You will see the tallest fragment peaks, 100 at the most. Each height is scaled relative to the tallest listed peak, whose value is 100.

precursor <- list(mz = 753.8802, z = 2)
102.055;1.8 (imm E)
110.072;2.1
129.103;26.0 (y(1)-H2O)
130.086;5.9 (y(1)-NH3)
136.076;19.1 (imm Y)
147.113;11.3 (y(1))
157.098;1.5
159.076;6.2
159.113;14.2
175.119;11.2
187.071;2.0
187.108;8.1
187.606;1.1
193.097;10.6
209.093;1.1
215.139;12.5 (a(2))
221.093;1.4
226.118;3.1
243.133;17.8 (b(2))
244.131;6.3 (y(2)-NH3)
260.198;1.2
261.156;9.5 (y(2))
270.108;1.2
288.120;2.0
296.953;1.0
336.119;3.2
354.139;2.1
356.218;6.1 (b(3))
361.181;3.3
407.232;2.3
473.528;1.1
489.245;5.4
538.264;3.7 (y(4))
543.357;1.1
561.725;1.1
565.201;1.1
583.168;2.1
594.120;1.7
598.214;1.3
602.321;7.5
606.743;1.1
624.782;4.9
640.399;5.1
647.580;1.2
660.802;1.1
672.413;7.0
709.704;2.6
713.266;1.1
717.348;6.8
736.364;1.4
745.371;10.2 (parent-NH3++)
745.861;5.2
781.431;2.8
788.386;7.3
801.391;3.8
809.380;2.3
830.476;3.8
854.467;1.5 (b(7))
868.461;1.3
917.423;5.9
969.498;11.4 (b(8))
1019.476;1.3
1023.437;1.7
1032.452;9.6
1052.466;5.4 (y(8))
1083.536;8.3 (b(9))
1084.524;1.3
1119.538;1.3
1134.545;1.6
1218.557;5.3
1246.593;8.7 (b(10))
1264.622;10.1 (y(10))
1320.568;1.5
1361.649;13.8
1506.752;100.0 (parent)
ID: LELVNREDNYNK
Confidence: 0.99
Close rivals: none close
Mods: none
Molecular formula: C64H103N19O23
Theoretical neutral mass: 1505.7474 Da
Mass error: -1.0 ppm
Backbone bonds with an ion: 8 of 11
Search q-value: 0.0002
Protein: Protein FAM184A/B N-terminal domain-containing protein (Tb09.211.1230, Q38E32)
Protein positions: 954-965
Species: Trypanosoma brucei
Measured neutral mass: 1505.746 Da
Order not shown by the fragments: L1-E2, N5-E7

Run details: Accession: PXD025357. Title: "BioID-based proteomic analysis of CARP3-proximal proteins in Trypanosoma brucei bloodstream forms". organism=Trypanosoma brucei. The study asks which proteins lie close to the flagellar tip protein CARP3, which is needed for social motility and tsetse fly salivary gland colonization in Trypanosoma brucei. Proteins were digested with trypsin. Instrument of acquisition: Q Exactive. Fragment m/z values are singly charged equivalents where a charge could be assigned, and as recorded otherwise.